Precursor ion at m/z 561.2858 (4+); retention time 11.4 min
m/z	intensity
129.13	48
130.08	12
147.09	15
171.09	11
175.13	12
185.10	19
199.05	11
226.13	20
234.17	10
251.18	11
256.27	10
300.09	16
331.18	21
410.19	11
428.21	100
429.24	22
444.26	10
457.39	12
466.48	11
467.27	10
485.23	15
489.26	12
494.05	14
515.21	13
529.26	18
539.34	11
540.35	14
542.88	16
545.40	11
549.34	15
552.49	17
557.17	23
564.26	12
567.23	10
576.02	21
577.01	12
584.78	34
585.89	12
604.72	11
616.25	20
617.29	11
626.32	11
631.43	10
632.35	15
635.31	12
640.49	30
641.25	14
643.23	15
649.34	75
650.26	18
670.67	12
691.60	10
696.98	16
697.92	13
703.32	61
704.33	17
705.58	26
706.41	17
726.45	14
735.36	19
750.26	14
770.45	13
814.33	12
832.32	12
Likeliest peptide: KAEDAKPQTQAELESSTPPSK (very high)
Modified residues: none
Formula: C94H156N26O37
Precursor error: +0.7 ppm
Matched intensity: 50%
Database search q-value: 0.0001
Protein: Protein suppressor of sable (su(sable), P22293)
Position in protein: 588-608
Species: Drosophila melanogaster
Precursor neutral mass: 2241.114 Da
Residues whose order the peaks leave open: K1-D4, P7-T9
Fragment annotation: 147.09 = y1, 234.17 = y2, 331.18 = y3, 428.21 = y4, 529.26 = y5, 616.25 = y6, 703.32 = y7, 832.32 = y8, 444.26 = b4, 515.21 = b5, 643.23 = b6, 485.23 = b9^2, 549.34 = b10^2, 584.78 = b11^2, 649.34 = b12^2, 770.45 = b14^2, 129.13 = y1-18, 410.19 = y4-18, 626.32 = b6-17, 814.33 = y8-18 or b15^2, 429.24 = y4 iso1, 617.29 = y6 iso1, 704.33 = y7 iso1

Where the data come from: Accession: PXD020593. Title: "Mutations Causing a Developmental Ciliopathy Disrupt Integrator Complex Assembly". Species in the dataset: Drosophila melanogaster and Homo sapiens. The study identifies INTS13 germline variants in families with an oral-facial-digital ciliopathy and tests how they affect Integrator complex assembly. These runs are affinity pull-downs from nuclear extracts of S2 cells expressing tagged wild-type INTS13, the two patient-derived INTS13 variants, or INTS15, compared with control pull-downs, to identify co-purifying Integrator subunits. Sample conditions: strain: S2. The peptides result from digestion with trypsin. Mass spectrometer: Orbitrap Fusion. Fragment tolerance: 0.5 m/z.